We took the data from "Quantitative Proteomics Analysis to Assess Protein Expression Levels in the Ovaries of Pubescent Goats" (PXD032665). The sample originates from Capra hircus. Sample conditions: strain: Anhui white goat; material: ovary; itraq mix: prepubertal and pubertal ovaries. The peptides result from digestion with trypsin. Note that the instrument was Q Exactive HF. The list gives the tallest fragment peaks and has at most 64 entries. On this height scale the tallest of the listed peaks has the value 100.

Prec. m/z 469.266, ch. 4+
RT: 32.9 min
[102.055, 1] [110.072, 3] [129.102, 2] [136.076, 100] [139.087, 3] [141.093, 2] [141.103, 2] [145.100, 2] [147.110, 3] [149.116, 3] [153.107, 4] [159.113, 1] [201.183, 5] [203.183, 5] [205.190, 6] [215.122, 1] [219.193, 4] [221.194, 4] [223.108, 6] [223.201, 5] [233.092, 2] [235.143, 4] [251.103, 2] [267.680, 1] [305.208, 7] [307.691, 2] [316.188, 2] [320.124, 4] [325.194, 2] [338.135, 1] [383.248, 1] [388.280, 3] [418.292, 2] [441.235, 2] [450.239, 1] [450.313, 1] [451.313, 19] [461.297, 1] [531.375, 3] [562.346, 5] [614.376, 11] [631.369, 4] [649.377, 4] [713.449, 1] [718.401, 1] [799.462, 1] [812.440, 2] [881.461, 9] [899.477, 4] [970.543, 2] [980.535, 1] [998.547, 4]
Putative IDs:
1) K[iTRAQ8plex]ESYSVYVYK[iTRAQ8plex] (90%)
2) [iTRAQ8plex]-KESYSVYVYK[iTRAQ8plex] (5%)
The site of the modification is ambiguous.
Modifications: an iTRAQ 8-plex tag on K1 and an iTRAQ 8-plex tag on K10; Formula: C74[13C]14H136N18[15N]2O24; Theoretical neutral mass: 1873.0447 Da; Share of listed intensity explained: 73%; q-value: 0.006; Neutral mass: 1873.035 Da; Order taken from the database: K1-E2
Assigned peaks for the first candidate: 451.313 = y1; 614.376 = y2; 307.691 = y2++; 713.449 = y3; 562.346 = b2; 649.377 = b3; 325.194 = b3++; 812.440 = b4; 899.477 = b5; 450.239 = b5++; 998.547 = b6; 631.369 = b3-H2O; 316.188 = b3-H2O++; 881.461 = b5-H2O; 441.235 = b5-H2O++; 980.535 = b6-H2O; 970.543 = a6; 223.108 = internal-SY-CO; 233.092 = internal-SY-H2O; 251.103 = internal-SY; 320.124 = internal-SYS-H2O; 338.135 = internal-SYS; 102.055 = imm. E; 136.076 = imm. Y; 305.208 = cleaved tag